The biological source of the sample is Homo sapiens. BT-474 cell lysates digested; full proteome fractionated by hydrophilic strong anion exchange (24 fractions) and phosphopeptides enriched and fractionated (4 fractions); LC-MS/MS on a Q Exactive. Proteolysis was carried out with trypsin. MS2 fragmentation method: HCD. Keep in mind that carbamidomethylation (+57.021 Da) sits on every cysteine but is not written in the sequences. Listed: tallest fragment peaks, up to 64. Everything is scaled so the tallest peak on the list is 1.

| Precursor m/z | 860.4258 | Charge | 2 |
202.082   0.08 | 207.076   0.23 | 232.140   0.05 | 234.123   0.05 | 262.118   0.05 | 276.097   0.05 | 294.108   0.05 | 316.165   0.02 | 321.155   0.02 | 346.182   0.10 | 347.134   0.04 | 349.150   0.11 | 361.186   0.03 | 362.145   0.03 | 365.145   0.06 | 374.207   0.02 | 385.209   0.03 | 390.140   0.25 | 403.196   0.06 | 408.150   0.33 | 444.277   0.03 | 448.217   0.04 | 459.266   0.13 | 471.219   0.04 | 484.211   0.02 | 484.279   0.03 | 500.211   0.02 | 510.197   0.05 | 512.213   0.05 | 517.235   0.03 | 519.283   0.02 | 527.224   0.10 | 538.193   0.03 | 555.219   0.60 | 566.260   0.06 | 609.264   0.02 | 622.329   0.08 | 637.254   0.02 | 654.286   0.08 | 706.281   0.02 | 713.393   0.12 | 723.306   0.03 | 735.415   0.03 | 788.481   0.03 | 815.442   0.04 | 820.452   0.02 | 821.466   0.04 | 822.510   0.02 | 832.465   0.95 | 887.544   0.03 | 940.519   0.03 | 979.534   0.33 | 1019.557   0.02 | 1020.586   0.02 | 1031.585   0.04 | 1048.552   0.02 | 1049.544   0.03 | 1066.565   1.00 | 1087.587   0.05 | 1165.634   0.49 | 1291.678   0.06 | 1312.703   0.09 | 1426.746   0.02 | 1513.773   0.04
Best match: [+43.0058]-YSNFVSFPLYLNGR - confident, 99%
Modifications: carbamylation on the N-terminus; Molecular formula: C81H114N20O22; Backbone bonds with an ion: 12 of 13; Source protein: Heat shock protein 75 kDa, mitochondrial (TRAP1, Q12931); Position in protein: 277-290; Residues the ladder does not order: G13-R14
What each peak is: y9 at 1066.57, y7 at 832.47, b4 at 555.22, y10 at 1165.63, b3 at 408.15, y8 at 979.53, b3-H2O at 390.14, b1 at 207.08, y4 at 459.27, SNF internal at 349.15, a4 at 527.22, y3 at 346.18, y11 at 1312.70, y5 at 622.33, b5 at 654.29, SN internal at 202.08, b2 at 294.11, y2 at 232.14, NF-CO internal at 234.12, b2-H2O at 276.10, NF internal at 262.12, y13 at 1513.77, y7-NH3 at 815.44, SNFV internal at 448.22, b6-H2O at 723.31, y9-NH3 at 1049.54, b4-NH3 at 538.19, y6 at 735.42, NFV internal at 361.19, y9-H2O at 1048.55, b5-NH3 at 637.25, y12 at 1426.75, PLY internal at 374.21